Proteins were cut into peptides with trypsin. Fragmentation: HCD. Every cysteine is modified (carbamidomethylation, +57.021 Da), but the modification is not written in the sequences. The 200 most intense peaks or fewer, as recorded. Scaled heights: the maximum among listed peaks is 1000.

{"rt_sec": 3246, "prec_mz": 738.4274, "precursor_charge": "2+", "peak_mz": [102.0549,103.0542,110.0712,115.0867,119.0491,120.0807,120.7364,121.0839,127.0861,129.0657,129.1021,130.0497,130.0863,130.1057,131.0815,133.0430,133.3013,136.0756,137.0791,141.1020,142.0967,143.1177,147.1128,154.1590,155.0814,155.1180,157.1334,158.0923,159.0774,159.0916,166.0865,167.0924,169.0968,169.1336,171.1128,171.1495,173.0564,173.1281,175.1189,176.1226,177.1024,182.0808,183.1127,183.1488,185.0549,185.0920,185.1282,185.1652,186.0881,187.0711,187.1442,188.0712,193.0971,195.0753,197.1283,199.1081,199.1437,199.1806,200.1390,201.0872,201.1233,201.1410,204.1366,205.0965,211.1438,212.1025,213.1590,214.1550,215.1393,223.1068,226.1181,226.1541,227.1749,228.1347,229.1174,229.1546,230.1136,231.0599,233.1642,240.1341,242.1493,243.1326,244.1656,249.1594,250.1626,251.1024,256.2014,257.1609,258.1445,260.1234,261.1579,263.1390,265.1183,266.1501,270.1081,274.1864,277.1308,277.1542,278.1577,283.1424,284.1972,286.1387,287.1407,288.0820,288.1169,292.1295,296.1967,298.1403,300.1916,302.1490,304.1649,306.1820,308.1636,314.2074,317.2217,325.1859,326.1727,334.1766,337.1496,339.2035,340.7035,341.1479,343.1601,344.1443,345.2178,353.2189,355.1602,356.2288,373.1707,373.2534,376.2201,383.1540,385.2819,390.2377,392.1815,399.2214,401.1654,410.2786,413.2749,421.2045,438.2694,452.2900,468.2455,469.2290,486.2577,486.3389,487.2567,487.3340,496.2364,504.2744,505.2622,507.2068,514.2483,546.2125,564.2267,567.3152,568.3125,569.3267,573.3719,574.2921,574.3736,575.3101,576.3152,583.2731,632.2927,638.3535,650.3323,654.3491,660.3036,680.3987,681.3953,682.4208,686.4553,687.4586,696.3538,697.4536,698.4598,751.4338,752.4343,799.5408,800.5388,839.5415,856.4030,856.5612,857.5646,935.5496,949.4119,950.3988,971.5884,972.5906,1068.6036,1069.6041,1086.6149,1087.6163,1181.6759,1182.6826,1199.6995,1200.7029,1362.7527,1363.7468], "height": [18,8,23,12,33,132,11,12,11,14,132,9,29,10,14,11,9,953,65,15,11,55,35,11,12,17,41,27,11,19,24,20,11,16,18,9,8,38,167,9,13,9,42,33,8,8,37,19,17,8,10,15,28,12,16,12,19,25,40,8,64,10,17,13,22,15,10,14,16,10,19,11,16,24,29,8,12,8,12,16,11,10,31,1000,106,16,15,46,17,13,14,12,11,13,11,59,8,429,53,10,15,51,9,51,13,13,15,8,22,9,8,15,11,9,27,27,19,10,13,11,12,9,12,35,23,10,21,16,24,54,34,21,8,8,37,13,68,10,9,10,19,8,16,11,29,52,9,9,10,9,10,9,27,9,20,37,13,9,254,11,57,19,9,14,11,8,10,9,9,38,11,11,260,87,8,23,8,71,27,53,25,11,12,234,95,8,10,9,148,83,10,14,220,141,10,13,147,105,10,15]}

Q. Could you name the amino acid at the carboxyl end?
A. It is arginine (R).

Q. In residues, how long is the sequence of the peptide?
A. A total of 13 residues.

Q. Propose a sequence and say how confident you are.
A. IYIDDGLISLVVR
ID confidence: firm

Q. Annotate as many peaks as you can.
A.
136.08 Imm-Y
137.08 Imm-Y isotope
143.12 GL-CO internal
158.09 y1-NH3+
171.11 GL internal
171.15 VV-CO internal
173.06 DG internal
173.13 IS-CO internal
175.12 y1+
176.12 y1+ isotope
183.11 IS-H2O internal
185.17 LV-CO internal
199.14 VV internal
199.18 LI-CO internal
201.12 IS internal
213.16 LV internal
227.17 LI internal
229.12 ID internal
231.06 DD internal
249.16 a2+
250.16 a2+ isotope
257.16 y2-NH3+
274.19 y2+
277.15 b2+
278.16 b2+ isotope
284.20 GLI internal
286.14 DGL internal
287.14 DGL internal isotope
288.08 DDG internal
296.20 LIS-H2O internal
300.19 SLV internal
314.21 LIS internal
344.14 IDD internal
356.23 y3-NH3+
373.25 y3+
390.24 b3+
392.18 YID internal
399.22 DGLI internal
401.17 IDDG internal
413.27 ISLV internal
486.34 y4+
505.26 b4+
507.21 YIDD internal
573.37 y5+
574.37 y5+ isotope
686.46 y6+
687.46 y6+ isotope
799.54 y7+
800.54 y7+ isotope
839.54 y8-NH3+
856.56 y8+
857.56 y8+ isotope
971.59 y9+
972.59 y9+ isotope
1068.60 y10-H2O+
1086.61 y10+
1087.62 y10+ isotope
1182.68 y11-NH3+
1199.70 y11+
1200.70 y11+ isotope
1362.75 y12+
1363.75 y12+ isotope

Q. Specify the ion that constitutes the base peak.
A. m/z: 249.1594 | Ion: a2+ | Description: the first 2 residues (IY), charge 1+, minus CO

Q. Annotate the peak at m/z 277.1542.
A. The annotation at m/z 277.1542 is b2+, which stands for the first 2 residues (IY), charge 1+.